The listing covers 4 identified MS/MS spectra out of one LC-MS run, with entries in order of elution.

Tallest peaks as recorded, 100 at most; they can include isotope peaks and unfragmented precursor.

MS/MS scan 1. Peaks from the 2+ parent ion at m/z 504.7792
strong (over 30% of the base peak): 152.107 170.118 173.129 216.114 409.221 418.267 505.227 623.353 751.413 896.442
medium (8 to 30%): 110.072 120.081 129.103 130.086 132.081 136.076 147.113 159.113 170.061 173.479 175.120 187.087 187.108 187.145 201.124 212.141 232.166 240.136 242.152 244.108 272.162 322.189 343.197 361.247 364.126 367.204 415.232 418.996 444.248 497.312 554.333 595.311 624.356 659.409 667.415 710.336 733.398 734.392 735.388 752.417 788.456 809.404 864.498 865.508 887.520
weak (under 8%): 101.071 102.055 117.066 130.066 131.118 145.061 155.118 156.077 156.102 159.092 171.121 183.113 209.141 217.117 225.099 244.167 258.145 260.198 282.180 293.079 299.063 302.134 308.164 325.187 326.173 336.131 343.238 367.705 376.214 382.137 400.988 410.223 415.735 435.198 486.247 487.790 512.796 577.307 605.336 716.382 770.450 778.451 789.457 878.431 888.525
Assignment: GSLQK[+86.0368]SFR (confidence 0.90)
Share of listed intensity explained: 27% | Bond coverage: 6 of 7 | Source protein: Laminin subunit alpha-2 (Lama2, Q60675) | Precursor neutral mass: 1007.544 Da | Residues the ladder does not order: G1-S2
Ions assigned: Q immonium 101.071, a2 117.066, F immonium 120.081, b2 145.061, y1 175.120, b3-H2O 240.136, b3 258.145, y2 322.189, y5-H2O^2+ 367.204, y5-H2O^2+ M+1 367.705, y5^2+ 376.214, y3 409.221, y3 M+1 410.223, y4 623.353, y4 M+1 624.356, y5-H2O 733.398, y5-NH3 734.392, y5 751.413, y5 M+1 752.417, y6 864.498, y6 M+1 865.508

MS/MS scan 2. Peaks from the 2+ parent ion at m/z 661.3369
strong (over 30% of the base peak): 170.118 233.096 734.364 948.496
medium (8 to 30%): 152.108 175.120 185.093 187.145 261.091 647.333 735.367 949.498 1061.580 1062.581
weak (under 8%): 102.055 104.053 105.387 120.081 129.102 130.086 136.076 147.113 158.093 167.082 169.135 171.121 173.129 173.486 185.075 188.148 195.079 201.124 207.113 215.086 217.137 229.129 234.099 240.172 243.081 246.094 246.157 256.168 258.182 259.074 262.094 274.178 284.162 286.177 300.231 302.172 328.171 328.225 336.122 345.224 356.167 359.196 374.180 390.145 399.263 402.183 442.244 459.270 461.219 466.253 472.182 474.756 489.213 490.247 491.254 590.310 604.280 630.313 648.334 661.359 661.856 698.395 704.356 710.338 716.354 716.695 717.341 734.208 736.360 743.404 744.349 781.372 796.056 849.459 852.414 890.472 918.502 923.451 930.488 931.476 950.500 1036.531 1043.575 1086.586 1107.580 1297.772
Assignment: EMIK[+70.0419]SGM[+15.9949]NVAR (confidence 0.85)
Share of listed intensity explained: 37% | Bond coverage: 6 of 10 | Source protein: Pyruvate kinase PKM (Pkm, P52480) | Precursor neutral mass: 1320.659 Da | Residues the ladder does not order: E1-M2, K4-M7
Ions assigned: a1 102.055, M immonium 104.053, y1-NH3 158.093, y1 175.120, y2-NH3 229.129, a2 233.096, a2 M+1 234.099, b2-H2O 243.081, y2 246.157, b2 261.091, b2 M+1 262.094, y3 345.224, b3-H2O 356.167, b3 374.180, int. IK[+70.0419]S 399.263, y4-NH3 442.244, y4 459.270, y8^2+ 474.756, y8-H2O 930.488, y8-NH3 931.476, y8 948.496, y8 M+1 949.498, y8 M+2 950.500, y9-H2O 1043.575, y9 1061.580, y9 M+1 1062.581

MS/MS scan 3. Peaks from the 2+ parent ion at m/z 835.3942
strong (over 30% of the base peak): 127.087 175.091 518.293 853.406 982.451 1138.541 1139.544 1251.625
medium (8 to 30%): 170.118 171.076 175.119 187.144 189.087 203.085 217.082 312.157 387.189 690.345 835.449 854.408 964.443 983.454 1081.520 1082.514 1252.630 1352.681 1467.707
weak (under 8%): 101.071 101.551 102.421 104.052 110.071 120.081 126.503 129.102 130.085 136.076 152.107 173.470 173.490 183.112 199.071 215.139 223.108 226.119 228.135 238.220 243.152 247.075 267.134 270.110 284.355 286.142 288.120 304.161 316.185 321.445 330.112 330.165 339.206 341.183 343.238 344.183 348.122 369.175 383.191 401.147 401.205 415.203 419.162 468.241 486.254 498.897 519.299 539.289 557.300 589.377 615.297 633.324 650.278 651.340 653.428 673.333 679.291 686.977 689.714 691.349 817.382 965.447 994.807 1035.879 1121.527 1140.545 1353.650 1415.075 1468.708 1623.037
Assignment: AMDTLGVEYGDK[+86.0368]ER (confidence 0.90)
Share of listed intensity explained: 76% | Bond coverage: 12 of 13 | Source protein: Guanine nucleotide-binding protein G(o) subunit alpha (Gnao1, P18872) | Precursor neutral mass: 1668.774 Da | Residues the ladder does not order: A1-M2
Ions assigned: M immonium 104.052, Y immonium 136.076, a2 175.091, y1 175.119, int. TL-CO 187.144, int. DT-CO 189.087, int. DT-H2O 199.071, b2 203.085, int. TL 215.139, int. DT 217.082, int. MD 247.075, int. GVE 286.142, y2 304.161, int. MDT-H2O 330.112, int. DK[+86.0368] 330.165, int. K[+86.0368]E 344.183, int. MDT 348.122, int. GDK[+86.0368] 387.189, b4-H2O 401.147, b4 419.162, y3 518.293, y3 M+1 519.299, y4 633.324, y5 690.345, y5 M+1 691.349, b8 817.382, y6 853.406, y6 M+1 854.408, y7-H2O 964.443, y7-H2O M+1 965.447, y7 982.451, y7 M+1 983.454, y8 1081.520, y8 M+1 1082.514, y9-NH3 1121.527, y9 1138.541, y9 M+1 1139.544, y9 M+2 1140.545, y10 1251.625, y10 M+1 1252.630, y11 1352.681, y12 1467.707, y12 M+1 1468.708

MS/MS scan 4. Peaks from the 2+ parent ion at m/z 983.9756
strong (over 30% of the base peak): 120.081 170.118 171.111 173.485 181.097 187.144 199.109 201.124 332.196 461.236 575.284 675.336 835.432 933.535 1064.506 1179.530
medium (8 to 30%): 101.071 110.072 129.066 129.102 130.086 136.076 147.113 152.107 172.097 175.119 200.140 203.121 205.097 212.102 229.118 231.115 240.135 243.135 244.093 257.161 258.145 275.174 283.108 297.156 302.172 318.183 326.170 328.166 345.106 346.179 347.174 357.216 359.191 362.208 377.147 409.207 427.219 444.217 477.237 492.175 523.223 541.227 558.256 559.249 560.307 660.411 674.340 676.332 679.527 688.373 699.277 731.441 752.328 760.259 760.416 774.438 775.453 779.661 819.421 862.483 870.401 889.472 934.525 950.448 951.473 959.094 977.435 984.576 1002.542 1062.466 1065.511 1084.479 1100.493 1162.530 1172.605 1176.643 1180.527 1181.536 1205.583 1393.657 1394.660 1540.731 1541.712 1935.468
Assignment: DLPTFK[+86.0368]DNDFLNEGQK (confidence 0.90)
Share of listed intensity explained: 44% | Bond coverage: 14 of 15 | Source protein: Phosphatidylinositol 5-phosphate 4-kinase type-2 beta (Pip4k2b, Q80XI4) | Precursor neutral mass: 1965.937 Da | Residues the ladder does not order: D1-L2
Ions assigned: Q immonium 101.071, F immonium 120.081, y1-H2O 129.102, y1-NH3 130.086, y1 147.113, a2 201.124, b2 229.118, y2-H2O 257.161, y2-NH3 258.145, y2 275.174, b3 326.170, int. PTF-H2O 328.166, y3 332.196, int. DND 345.106, int. PTF 346.179, int. NDF 377.147, b4-H2O 409.207, b4 427.219, y4-NH3 444.217, y4 461.236, int. FK[+86.0368]D 477.237, int. DNDF 492.175, y5-NH3 558.256, int. PTFK[+86.0368] 560.307, y5 575.284, int. PTFK[+86.0368]D 675.336, y6 688.373, y7 835.432, y8 950.448, y9 1064.506, y9 M+1 1065.511, y10 1179.530, y10 M+1 1180.527, y10 M+2 1181.536, y11 1393.657, y11 M+1 1394.660, y12 1540.731

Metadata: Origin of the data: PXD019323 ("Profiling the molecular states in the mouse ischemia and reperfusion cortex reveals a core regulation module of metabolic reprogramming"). Species of origin: Mus musculus. Digestion protease: trypsin. The instrument was Q Exactive Plus, and the fragmentation method was HCD.